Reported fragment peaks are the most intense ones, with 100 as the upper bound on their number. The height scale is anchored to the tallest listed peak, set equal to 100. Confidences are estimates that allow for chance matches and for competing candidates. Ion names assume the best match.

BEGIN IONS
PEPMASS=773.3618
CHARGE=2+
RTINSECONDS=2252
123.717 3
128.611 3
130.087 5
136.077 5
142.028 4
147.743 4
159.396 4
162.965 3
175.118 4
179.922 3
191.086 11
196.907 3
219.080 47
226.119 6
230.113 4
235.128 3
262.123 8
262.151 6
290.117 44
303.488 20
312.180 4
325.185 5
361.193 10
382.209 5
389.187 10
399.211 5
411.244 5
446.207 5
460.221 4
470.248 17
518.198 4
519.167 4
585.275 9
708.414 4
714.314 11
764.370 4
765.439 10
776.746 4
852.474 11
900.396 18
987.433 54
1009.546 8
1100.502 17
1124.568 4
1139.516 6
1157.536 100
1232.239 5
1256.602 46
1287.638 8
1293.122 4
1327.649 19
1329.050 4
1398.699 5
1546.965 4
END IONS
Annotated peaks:
175.118 y1 +R
262.151 y2 +S
399.211 y3 +H
470.248 y4 +A
585.275 y5 +D
714.314 y6 +E
900.396 y7 +W
987.433 y8 +S
1157.536 y10 +GL
1256.602 y11 +V
1327.649 y12 +A
219.080 b2 +M[Oxidation]A
290.117 b3 +A
389.187 b4 +V
446.207 b5 +G
1139.516 y10-H2O
226.119 b3-CH4SO
325.185 b4-CH4SO
382.209 b5-CH4SO
191.086 a2
262.123 a3
361.193 a4
What it could be: {"M[Oxidation]AAVGLSWEDAHSR": "99%"}
Formula: C65H100N20O22S
Calculated monoisotopic mass: 1544.7042 Da
Matched intensity: 72%
Cleavages seen: 12 of 13
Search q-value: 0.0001
Order not shown by the fragments: M1-A2

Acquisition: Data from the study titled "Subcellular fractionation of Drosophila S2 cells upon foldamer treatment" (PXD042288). The biological material was derived from Drosophila melanogaster. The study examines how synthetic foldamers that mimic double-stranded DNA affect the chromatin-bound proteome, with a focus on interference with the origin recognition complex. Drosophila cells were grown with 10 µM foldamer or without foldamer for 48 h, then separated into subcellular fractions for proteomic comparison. Digestion: trypsin. Fragmentation: HCD; instrument: Q Exactive HF.